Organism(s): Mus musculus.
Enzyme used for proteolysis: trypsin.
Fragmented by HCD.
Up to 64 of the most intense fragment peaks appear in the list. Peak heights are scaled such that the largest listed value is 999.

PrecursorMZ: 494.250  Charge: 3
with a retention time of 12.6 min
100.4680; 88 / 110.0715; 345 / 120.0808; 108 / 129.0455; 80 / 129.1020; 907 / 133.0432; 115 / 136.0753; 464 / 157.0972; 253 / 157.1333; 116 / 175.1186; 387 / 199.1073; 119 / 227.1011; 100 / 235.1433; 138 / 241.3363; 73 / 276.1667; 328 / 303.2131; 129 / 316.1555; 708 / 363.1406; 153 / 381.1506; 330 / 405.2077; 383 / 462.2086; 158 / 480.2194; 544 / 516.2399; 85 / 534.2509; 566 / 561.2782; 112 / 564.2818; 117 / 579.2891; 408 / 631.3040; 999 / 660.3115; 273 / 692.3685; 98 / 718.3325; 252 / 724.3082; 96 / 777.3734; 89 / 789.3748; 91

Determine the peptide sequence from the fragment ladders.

The neutral mass calculated from the precursor m/z 494.250 and charge 3+ is 1479.728 Da.

We read the y series from the C-terminus, starting from water plus a proton (19.018):
y1 175.1186: +156.1008 = R
y2 276.1667: +101.0481 = T
y3 405.2077: +129.0410 = E
y4 534.2509: +129.0432 = E
y5 631.3040: +97.0531 = P
y6 718.3325: +87.0285 = S
y7 789.3748: +71.0423 = A
Delta mass, final y ion to intact peptide (MH+): 691.36 = a gap (residues unknown)

b-ion ladder, read starting at the N-terminus, from a single proton (1.007):
b? 381.1506: +380.1433 = a gap (residues unknown)
b? 480.2194: +99.0688 = V
b? 579.2891: +99.0697 = V
b? 692.3685: +113.0794 = L/I

Putting the steps together: {380.1433}VVLASPEETR. This is not a full sequence. Leu and Ile weigh the same, so both are written L.

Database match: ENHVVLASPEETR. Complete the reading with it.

The gap of 380.1433 is ENH, calculated 380.144.
Its calculated mass is 1479.732 Da, and the precursor gives 1479.728.

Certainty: secure
Fragment ions:
y1 175.12
y2 276.17
y3 405.21
y4 534.25
y5 631.30
y5 2+ 316.16
y6 718.33
y7 789.37
b3 381.15
b4 480.22
b5 579.29
b6 692.37
y4-H2O 516.24
b3-H2O 363.14
b4-H2O 462.21
b5-H2O 561.28
int(PE-CO) 199.11
int(PE) 227.10
imm(H) 110.07